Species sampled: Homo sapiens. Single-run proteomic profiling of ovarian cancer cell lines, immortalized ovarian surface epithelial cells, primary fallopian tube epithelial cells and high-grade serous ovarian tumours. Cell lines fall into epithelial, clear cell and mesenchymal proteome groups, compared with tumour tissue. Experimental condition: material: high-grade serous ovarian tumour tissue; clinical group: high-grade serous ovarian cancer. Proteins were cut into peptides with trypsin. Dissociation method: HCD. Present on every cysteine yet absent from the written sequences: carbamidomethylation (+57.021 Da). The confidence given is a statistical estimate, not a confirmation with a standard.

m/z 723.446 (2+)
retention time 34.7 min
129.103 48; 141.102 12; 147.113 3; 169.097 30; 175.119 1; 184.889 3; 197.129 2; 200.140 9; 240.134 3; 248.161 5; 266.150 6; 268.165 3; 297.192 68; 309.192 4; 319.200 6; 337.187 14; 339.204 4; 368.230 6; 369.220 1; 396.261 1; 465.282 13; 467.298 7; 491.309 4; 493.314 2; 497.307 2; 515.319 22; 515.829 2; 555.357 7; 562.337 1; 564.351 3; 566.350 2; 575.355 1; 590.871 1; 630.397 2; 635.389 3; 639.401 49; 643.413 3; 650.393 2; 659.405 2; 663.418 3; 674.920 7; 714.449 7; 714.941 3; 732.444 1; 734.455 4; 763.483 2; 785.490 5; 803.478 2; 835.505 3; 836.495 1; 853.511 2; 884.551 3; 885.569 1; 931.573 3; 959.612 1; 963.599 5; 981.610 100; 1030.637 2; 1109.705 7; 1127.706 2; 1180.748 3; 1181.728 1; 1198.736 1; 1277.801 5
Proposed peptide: PAPAKPVAAKPVATK - confident
Modifications: none; Chemical formula: C67H116N18O17; Monoisotopic mass: 1444.8766 Da; Backbone bonds with an ion: 13 of 14; Protein's organism: Homo sapiens
Fragment ions: y10 981.610 | int(PAK) 297.192 | y13²⁺ 639.401 | y1-H2O 129.103 | b2 169.097 | y5 515.319 | b4 337.187 | b5 465.282 | a2 141.102 | int(AK) 200.140 | y11²⁺ 555.357 | y14²⁺ 674.920 | y7 714.449 | int(PVAAK) 467.298 | y11 1109.705 | int(APAK) 368.230 | b3 266.150 | y3 319.200 | y10-H2O 963.599 | y13 1277.801 | y8 785.490 | y2 248.161 | y10²⁺ 491.309 | int(PVAA) 339.204 | a4 309.192 | int(PVA) 268.165 | b10 931.573 | y6 643.413 | y9 884.551 | int(APA) 240.134 | y1 147.113 | b12²⁺ 564.351 | y12 1180.748 | b9 803.478 | int(PAKPV) 493.314 | y13-H2O²⁺ 630.397 | y5-H2O 497.307 | int(PV) 197.129 | b14²⁺ 650.393 | b13 1198.736 | y12²⁺ 590.871 | b8 732.444 | b6 562.337 | int(AKPV) 396.261